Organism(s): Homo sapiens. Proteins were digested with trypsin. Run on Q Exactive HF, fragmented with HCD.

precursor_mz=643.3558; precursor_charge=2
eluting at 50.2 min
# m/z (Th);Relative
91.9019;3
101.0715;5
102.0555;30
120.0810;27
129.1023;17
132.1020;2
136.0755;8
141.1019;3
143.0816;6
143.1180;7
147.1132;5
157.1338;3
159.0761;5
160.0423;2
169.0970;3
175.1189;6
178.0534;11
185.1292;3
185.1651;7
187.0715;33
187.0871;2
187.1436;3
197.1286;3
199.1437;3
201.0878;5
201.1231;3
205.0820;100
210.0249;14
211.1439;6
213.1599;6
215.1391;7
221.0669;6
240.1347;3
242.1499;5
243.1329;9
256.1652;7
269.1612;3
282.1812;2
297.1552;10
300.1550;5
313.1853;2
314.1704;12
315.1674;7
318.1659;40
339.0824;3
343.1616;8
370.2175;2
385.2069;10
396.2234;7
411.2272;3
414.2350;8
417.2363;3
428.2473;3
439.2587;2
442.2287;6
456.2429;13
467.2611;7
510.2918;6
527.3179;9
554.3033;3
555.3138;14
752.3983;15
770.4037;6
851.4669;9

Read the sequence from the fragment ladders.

A precursor at m/z 643.3558 with charge 2+ means a neutral mass of 1284.697 Da.

The y-ion series, read from the C-terminus, with a start of 19.018 (water plus a proton):
y1 205.0820: +186.0642 = E(+57.02)
y2 318.1659: +113.0839 = L/I
y3 417.2363: +99.0704 = V
Whole peptide (MH+) minus the last y ion: 868.47 = residues left unassigned

b fragments, read from the N-terminus, starting with one proton (1.007):
b2 143.0816: +142.0743 = maybe A + A
b3 256.1652: +113.0836 = L/I
b4 385.2069: +129.0417 = E
b5 456.2429: +71.0360 = A
b6 555.3138: +99.0709 = V
b? 770.4037: +215.0899 = a mass that would fit N + T, or Q + S

The complement of y 417.2363 lies 99.07 from b 770.4037: V

What the steps support is <142.0743>LEAV<215.0899>VVLE(+57.02); they leave the rest open. L stands for leucine or isoleucine, which have the same mass.

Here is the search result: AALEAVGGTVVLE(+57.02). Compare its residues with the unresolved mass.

- AA: calculated 142.074, observed 142.0743
- GGT: calculated 215.091, observed 215.0899
Its calculated mass is 1284.693 Da, and the precursor gives 1284.697.

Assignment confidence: 0.90
Fragment annotation:
ion	m/z
immonium E	102.0555
b2	143.0816
int(AL-CO)	157.1338
int(GT)	159.0761
int(AL)	185.1292
int(VL-CO)	185.1651
y1-H2O	187.0715
int(VV)	199.1437
int(EA)	201.0878
int(TV)	201.1231
y1	205.0820
int(VL)	213.1599
int(LE-CO)	215.1391
int(LE)	243.1329
b3	256.1652
y2-H2O	300.1550
int(ALE)	314.1704
int(VGGT)	315.1674
y2	318.1659
b4	385.2069
y3	417.2363
a5	428.2473
b5	456.2429
a6	527.3179
b6	555.3138
b9-H2O	752.3983
b9	770.4037
b10-H2O	851.4669